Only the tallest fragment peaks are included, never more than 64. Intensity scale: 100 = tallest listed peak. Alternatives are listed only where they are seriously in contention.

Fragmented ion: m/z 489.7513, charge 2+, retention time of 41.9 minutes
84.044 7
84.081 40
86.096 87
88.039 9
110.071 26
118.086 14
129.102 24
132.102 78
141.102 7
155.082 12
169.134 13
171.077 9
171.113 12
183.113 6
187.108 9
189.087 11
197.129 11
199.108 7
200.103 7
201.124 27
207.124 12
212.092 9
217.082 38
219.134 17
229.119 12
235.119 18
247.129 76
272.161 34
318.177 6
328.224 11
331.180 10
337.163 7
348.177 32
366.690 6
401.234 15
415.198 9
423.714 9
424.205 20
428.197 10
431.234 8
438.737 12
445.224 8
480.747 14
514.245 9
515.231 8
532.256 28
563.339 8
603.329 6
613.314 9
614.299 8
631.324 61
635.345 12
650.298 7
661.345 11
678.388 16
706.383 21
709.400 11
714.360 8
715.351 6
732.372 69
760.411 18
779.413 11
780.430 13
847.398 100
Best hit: KMANSVTDL (99%)
Error: +2.9 ppm
Share of listed intensity explained: 65%
Protein match: N-alpha-acetyltransferase 35, NatC auxiliary subunit (NAA35, Q5VZE5)
Residues: 183-191
Measured neutral mass: 977.488 Da
Order taken from the database: K1-A3
Annotated peaks:
m/z 847.40: b8
m/z 86.10: immonium L/I
m/z 132.10: y1
m/z 247.13: y2
m/z 732.37: b7
m/z 631.32: b6
m/z 84.08: immonium K-NH3
m/z 217.08: int. TD
m/z 348.18: y3
m/z 532.26: b5
m/z 201.12: int. VT
m/z 424.21: b8^2+
m/z 480.75: precursor-H2O^2+
m/z 229.12: y2-H2O
m/z 189.09: int. TD-CO
m/z 331.18: b3
m/z 428.20: b4-NH3
m/z 187.11: int. SV
m/z 88.04: immonium D
m/z 613.31: b6-H2O
m/z 514.25: b5-H2O
m/z 415.20: b8-H2O^2+
m/z 445.22: b4
m/z 714.36: b7-H2O
m/z 515.23: b5-NH3
m/z 614.30: b6-NH3
m/z 183.11: int. VT-H2O
m/z 366.69: b7^2+
m/z 603.33: a6
m/z 715.35: b7-NH3
Probably mixed in: RMLPHAPGV (2+, m/z 489.27): y1 118.09, y3 272.16, b3 401.23, b5 635.35, b6 706.38

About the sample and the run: Species of origin: Homo sapiens. Experimental condition: run type: fraction series; strain: SK-N-MC expressing HLA-A*02:01; material: cells; health: Ewing sarcoma; treatment: interferon gamma; dose: 100 IU/mL; time: 24 h; extract: HLA class I peptides (bb7.2 immunoprecipitation); fraction: 5. These are peptides measured without any protease digest. The instrument in this experiment was Orbitrap Fusion; ions were fragmented by HCD.